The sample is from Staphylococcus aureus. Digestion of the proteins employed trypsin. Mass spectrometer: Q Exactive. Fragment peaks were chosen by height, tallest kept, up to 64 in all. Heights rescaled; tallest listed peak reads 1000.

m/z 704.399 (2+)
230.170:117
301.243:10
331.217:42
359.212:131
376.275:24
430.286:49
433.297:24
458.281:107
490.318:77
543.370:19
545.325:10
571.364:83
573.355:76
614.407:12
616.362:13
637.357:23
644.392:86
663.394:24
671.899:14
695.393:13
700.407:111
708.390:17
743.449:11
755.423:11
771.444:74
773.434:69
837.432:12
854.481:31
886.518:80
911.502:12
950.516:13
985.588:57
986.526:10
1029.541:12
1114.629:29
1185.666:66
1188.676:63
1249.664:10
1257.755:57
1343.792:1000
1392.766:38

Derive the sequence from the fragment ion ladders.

Taking the precursor at m/z 704.399 with its charge of 2+, we get a neutral mass of 1406.783 Da.

Here is the y series, read from the C-terminus and starting from water plus a proton (19.018):
y1 376.275: +357.257 = K(+229.16)
y2 433.297: +57.022 = G
y3 490.318: +57.021 = G
y4 637.357: +147.039 = M(+15.99)
y5 708.390: +71.033 = A
y6 837.432: +129.042 = E
y7 950.516: +113.084 = L/I
MH+ exceeds the last y ion by 457.27, corresponding to possibly D + L/I, or E + V, or M + P, after taking off the terminal +229.16 (order not shown)

b series, N-terminal residue first, counted from a proton (1.007):
b1 359.212: +358.205 = E with the terminal +229.16
b2 458.281: +99.069 = V
b3 571.364: +113.083 = L/I
b4 700.407: +129.043 = E
b5 771.444: +71.037 = A

The spectrum is assigned to (tmt)-EVLEAM(ox)GGK(tmt), calculated mass 1406.784 Da. Caveat: nothing in these steps tells L from I.

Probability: 99%
Peak labels: cleaved tag (230.170), a1 (331.217), b1 (359.212), y1 (376.275), a2 (430.286), y2 (433.297), b2 (458.281), y3 (490.318), a3 (543.370), b3 (571.364), y4-CH4SO (573.355), y4 (637.357), y5-CH4SO (644.392), precursor-H2O²⁺ (695.393), b4 (700.407), y5 (708.390), a5 (743.449), b5 (771.444), y6-CH4SO (773.434), y6 (837.432), b6-CH4SO (854.481), y7-CH4SO (886.518), b7-CH4SO (911.502), y7 (950.516), y8-CH4SO (985.588)